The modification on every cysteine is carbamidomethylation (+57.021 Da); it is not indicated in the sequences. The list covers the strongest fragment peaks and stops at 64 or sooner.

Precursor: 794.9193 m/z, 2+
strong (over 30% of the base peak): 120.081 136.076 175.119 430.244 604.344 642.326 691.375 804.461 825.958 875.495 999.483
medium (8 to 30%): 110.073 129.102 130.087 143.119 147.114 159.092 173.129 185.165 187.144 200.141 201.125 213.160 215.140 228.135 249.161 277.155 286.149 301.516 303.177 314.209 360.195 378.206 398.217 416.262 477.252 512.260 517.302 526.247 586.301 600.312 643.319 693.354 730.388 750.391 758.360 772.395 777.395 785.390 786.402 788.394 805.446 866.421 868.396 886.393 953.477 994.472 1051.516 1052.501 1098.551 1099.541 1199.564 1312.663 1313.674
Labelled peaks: y1 at 175.119, y4 at 430.244, y6 at 642.326, y8 at 886.393, y9 at 999.483, y10 at 1098.551, y12 at 1312.663, b2 at 277.155, b3 at 378.206, y8-H2O at 868.396, b3-H2O at 360.195, a2 at 249.161, precursor-NH3++ at 786.402, internal-TLV at 314.209, imm Y at 136.076, y12 isotope at 1313.674
Best match: LYTLVLT[Formyl]DPDAPSR
Probability correct: 90%
Alternative assignments: none in contention
Formula: C71H113N17O24
Calculated monoisotopic mass: 1587.8144 Da
Mass error: +6.0 ppm
Share of listed intensity explained: 31%
Order taken from the database: L1-Y2, T7-D8, P9-D10, A11-S13

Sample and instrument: Source organism: Homo sapiens. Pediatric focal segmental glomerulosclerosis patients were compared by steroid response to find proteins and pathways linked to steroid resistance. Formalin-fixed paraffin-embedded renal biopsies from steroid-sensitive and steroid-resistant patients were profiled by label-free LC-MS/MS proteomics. Experimental condition: material: kidney biopsy, formalin-fixed paraffin-embedded; clinical group: focal segmental glomerulosclerosis (children). Digested with trypsin. Acquisition: HCD on Q Exactive HF.